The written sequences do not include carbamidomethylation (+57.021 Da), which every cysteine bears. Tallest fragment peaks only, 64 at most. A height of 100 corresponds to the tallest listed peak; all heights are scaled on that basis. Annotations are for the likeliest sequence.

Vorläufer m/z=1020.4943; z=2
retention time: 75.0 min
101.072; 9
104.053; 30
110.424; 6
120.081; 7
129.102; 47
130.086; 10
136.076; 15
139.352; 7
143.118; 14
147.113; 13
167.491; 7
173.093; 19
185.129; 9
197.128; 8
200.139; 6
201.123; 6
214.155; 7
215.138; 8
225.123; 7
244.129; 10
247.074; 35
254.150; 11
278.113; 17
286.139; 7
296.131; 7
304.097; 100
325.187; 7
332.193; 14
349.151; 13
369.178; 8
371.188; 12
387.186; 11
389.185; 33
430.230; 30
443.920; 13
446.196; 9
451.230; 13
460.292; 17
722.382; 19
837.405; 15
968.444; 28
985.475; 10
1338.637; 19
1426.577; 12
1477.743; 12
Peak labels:
101.07 imm Q
104.05 imm M
120.08 imm F
129.10 y1-H2O
130.09 y1-NH3
147.11 y1
173.09 int. TA
185.13 int. AL
197.13 int. IT-H2O
200.14 y2-H2O
201.12 y2-NH3
215.14 int. IT
244.13 int. DK
247.07 b2
286.14 int. DGI
304.10 b3
332.19 y3
387.19 int. DGIT
460.29 y4
722.38 y6
837.41 y7
968.44 y8
1338.64 y11
What it could be:
1) MDGITALEQIMDFDKNAK - 0.99
Monoisotopic mass: 2038.9704 Da; Matched intensity: 62%; Bond coverage: 9 of 17

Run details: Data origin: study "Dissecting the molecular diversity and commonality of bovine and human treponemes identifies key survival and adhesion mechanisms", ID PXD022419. Digestion of the proteins employed trypsin. The instrument in this experiment was Q Exactive.